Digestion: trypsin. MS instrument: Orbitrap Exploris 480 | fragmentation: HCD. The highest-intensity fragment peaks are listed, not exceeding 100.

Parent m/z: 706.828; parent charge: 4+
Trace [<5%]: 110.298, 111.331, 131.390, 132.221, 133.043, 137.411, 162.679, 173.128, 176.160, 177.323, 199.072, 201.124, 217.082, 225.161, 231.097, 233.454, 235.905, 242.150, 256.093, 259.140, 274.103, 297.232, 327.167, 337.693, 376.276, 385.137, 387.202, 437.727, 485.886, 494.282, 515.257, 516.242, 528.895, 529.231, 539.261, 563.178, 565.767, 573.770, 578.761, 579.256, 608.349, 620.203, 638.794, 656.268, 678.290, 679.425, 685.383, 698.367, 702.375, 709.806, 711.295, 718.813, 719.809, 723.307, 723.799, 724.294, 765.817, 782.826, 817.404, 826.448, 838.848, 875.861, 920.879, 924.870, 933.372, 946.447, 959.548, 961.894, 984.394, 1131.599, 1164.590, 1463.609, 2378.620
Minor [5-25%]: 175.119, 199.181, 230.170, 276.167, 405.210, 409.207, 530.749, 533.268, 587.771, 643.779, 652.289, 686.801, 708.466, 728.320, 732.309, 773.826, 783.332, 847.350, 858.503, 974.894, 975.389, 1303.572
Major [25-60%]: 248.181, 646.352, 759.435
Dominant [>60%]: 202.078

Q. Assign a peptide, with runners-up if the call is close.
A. {"[TMT6plex]-YTAHDENNEC[Carbamidomethyl]TEGDTVLIQETR": "99%"}

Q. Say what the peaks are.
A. imm. C(cam) = 133.043, internal-TV-CO = 173.128, y1 = 175.119, internal-DT-H2O = 199.072, internal-TV = 201.124, internal-DT = 217.082, whole tag = 230.170, internal-TE = 231.097, internal-IQ = 242.150, internal-GDT-H2O = 256.093, y2-NH3 = 259.140, internal-GDT = 274.103, y2 = 276.167, y3-H2O = 387.202, y3 = 405.210, b5 2+ = 409.207, b2 = 494.282, y4-H2O = 515.257, y4-NH3 = 516.242, b7 2+ = 530.749, y4 = 533.268, b8-H2O 2+ = 578.761, b8-NH3 2+ = 579.256, b8 2+ = 587.771, b9-NH3 2+ = 643.779, y5 = 646.352, b9 2+ = 652.289, b4 = 702.375, b10-H2O 2+ = 723.307, b10-NH3 2+ = 723.799, b10 2+ = 732.309, y6 = 759.435, b11-H2O 2+ = 773.826, b11 2+ = 782.826, b11 2+ 13C = 783.332, b5 = 817.404, b12 2+ = 847.350, y7 = 858.503, b13 2+ = 875.861, b14-NH3 2+ = 924.870, b14 2+ = 933.372, b6 = 946.447, y8 = 959.548, b15-H2O 2+ = 974.894, b15-NH3 2+ = 975.389, y10 = 1131.599, b9 = 1303.572, b10 = 1463.609